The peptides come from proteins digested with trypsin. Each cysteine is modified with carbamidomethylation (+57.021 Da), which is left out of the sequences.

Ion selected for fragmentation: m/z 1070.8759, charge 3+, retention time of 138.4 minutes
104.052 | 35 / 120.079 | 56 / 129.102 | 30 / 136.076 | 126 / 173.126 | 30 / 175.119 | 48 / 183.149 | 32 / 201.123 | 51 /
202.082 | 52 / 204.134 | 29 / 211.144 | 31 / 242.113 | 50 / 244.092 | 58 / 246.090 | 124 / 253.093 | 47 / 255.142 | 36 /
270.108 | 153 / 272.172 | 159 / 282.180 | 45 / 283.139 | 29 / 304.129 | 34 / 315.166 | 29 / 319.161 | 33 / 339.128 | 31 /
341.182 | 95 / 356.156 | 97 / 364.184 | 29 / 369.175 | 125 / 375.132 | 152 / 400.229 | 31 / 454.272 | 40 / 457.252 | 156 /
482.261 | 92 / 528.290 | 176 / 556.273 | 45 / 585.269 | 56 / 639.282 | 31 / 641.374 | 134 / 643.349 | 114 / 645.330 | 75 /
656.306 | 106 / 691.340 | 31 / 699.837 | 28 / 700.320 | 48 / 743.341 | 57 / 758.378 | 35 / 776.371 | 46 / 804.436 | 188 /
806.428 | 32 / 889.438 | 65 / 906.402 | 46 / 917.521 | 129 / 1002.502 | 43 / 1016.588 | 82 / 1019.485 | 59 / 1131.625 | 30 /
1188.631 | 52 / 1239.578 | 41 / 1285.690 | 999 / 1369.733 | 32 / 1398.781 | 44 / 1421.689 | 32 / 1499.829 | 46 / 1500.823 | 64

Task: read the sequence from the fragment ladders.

The precursor m/z of 1070.8759 at charge 3+ translates to a neutral mass of 3209.606 Da.

Here is the y series, read from the C-terminus and starting from water plus a proton (19.018):
y1 175.119: +156.101 = R
y2 272.172: +97.053 = P
y3 400.229: +128.057 = Q
y4 457.252: +57.023 = G
y5 528.290: +71.038 = A
y6 641.374: +113.084 = L/I
y7 804.436: +163.062 = Y
y8 917.521: +113.085 = L/I
y9 1016.588: +99.067 = V
y10 1131.625: +115.037 = D
y11 1188.631: +57.006 = G
y12 1285.690: +97.059 = P
y13 1398.781: +113.091 = L/I
y14 1499.829: +101.048 = T
Taking the last y ion from MH+ leaves 1710.78 = residues left unassigned

From the N-terminus, the b series, with one proton (1.007) as its origin:
b2 246.090: +245.083 = perhaps M + N (order unknown)
b3 375.132: +129.042 = E
b5 585.269: +210.137 = perhaps L/I + P (order unknown)
b6 656.306: +71.037 = A
b7 743.341: +87.035 = S
b8 906.402: +163.061 = Y
b9 1019.485: +113.083 = L/I
b11 1239.578: +220.093 = perhaps G + Y (order unknown)

From b 1239.578, y 1499.829 and the neutral mass: 472.21 = residues left unassigned

The steps fix [245.083]E[210.137]ASYL[220.093][472.21]TLPGDVLYLAGQPR, where a mass stands for residues that they leave open. Leu and Ile weigh the same, so both are written L.

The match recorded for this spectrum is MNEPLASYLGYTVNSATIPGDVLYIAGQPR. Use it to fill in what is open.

- MN: calculated 245.083, observed 245.083
- PL: calculated 210.137, observed 210.137
- GY: calculated 220.085, observed 220.093
- TVNSA: calculated 472.228, observed 472.21
Its calculated mass is 3209.607 Da, and the precursor gives 3209.606.

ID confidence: firm
Assigned peaks: 104.052 imm(M) | 136.076 imm(Y) | 175.119 y1 | 183.149 internal PL-CO | 201.123 internal TV | 202.082 internal NS | 211.144 internal PL | 244.092 internal NE | 246.090 b2 | 255.142 y2-NH3 | 270.108 internal PGD | 272.172 y2 | 282.180 internal PLA | 283.139 internal GQP | 315.166 internal TVN | 364.184 internal SYL | 369.175 internal PGDV | 375.132 b3 | 400.229 y3 | 457.252 y4 | 482.261 internal PGDVL | 528.290 y5 | 585.269 b5 | 639.282 b6-NH3 | 641.374 y6 | 643.349 y12++ | 656.306 b6 | 743.341 b7 | 804.436 y7 | 906.402 b8 | 917.521 y8 | 1016.588 y9 | 1019.485 b9 | 1131.625 y10 | 1188.631 y11 | 1239.578 b11 | 1285.690 y12 | 1398.781 y13 | 1421.689 b13-H2O | 1499.829 y14 | 1500.823 y14 isotope